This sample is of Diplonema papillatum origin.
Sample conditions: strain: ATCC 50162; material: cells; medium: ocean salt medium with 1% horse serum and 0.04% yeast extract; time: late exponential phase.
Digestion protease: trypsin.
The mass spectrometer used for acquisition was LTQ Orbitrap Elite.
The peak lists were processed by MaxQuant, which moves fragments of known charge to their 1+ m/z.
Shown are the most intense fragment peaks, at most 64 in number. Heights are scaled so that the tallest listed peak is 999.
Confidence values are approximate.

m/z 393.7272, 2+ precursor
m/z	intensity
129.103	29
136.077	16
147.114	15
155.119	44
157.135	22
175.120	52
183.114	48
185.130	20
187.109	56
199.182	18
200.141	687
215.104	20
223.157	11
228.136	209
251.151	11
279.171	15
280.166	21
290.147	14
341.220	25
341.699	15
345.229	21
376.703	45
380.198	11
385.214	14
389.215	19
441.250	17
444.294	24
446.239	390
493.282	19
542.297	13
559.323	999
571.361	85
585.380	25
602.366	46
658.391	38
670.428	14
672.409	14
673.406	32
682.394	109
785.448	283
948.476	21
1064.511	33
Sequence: NLINNAK, 0.80
Neutral mass: 785.440 Da
Ion assignments: 147.114 -> y1, 446.239 -> y4, 559.323 -> y5, 280.166 -> y5^2, 672.409 -> y6, 228.136 -> b2, 341.220 -> b3, 129.103 -> y1-18, 542.297 -> y5-17, 200.141 -> a2, 385.214 -> precursor-17^2